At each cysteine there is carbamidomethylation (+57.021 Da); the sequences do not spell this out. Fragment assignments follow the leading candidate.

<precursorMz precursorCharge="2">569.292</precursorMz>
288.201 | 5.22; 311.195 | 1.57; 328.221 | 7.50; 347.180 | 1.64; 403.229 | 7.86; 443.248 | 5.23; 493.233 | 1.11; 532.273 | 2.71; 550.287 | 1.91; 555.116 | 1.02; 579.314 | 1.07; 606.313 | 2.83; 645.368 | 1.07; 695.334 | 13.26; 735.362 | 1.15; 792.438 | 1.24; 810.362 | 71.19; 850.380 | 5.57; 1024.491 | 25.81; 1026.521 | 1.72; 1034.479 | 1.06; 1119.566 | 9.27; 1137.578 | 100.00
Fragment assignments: y2 +LR (288.201); y3 +D (403.229); y4 +E (532.273); y5 +Y (695.334); y6 +D (810.362); y7 +K[+86.0368] (1024.491); b2 +LK[+86.0368] (328.221); b3 +D (443.248); b4 +Y (606.313); b5 +E (735.362); b6 +D (850.380); b2-NH3 (311.195); parent (1137.578)
Proposed sequence: LK[+86.0368]DYEDLR
How sure: 0.90
Calculated mass: 1136.5714 Da
Bonds covered: 6 of 7
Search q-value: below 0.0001
Protein: Laminin subunit gamma-1 (Lamc1, P02468)
Position in protein: 1302-1309
Taxon: Mus musculus

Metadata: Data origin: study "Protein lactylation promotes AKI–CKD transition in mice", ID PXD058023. organism=Mus musculus. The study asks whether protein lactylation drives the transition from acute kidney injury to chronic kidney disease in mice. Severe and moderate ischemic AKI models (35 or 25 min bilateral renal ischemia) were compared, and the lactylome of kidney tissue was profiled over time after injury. Recorded for this sample: material: kidney. Enzymatic digestion was performed using trypsin. Mass spectrometer used: timsTOF Pro. Where isotope peaks gave a fragment's charge, it was converted to its singly charged m/z.